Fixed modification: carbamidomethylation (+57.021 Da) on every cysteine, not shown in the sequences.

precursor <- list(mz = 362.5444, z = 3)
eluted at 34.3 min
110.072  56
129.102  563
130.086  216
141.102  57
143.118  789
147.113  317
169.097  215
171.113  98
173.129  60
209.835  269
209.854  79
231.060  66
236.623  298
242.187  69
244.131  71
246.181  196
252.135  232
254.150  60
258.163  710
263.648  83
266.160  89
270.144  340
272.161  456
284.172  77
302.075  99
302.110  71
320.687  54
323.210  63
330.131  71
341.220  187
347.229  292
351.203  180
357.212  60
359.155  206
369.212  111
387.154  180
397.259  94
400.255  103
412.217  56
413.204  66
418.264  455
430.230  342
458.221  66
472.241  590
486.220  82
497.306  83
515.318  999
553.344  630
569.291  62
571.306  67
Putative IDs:
1. IKDDVPATVK	moderate
2. LKDDVPATVK	very low
Mass alone cannot separate the I and L versions.
Measured neutral mass: 1084.611 Da
Peak annotations for the first candidate: y1-H2O = 129.10, y1-NH3 = 130.09, internal PA-CO = 141.10, y1 = 147.11, internal PA = 169.10, internal DD = 231.06, b4(2+) = 236.62, b2 = 242.19, internal KD = 244.13, y2 = 246.18, internal PAT-H2O = 252.14, internal ATV-H2O = 254.15, y5(2+) = 258.16, internal PAT = 270.14, internal ATV = 272.16, internal DDV = 330.13, y3 = 347.23, b3 = 357.21, internal KDD = 359.16, internal VPAT = 369.21, y4-H2O = 400.26, b8-NH3(2+) = 412.22, y4 = 418.26, internal KDDV = 458.22, b4 = 472.24, y5-H2O = 497.31, y5 = 515.32, b5 = 571.31

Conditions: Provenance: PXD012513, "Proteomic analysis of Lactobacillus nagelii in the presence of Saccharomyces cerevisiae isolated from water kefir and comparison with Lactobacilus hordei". Conditions of this sample: organism: Liquorilactobacillus hordei; strain: TMW 1.1822; material: whole culture cells; treatment: none (single culture); time: 10 hour; medium: water kefir medium. Peptides were produced with trypsin as the protease. Fragment spectra were generated by HCD and measured on Q Exactive HF.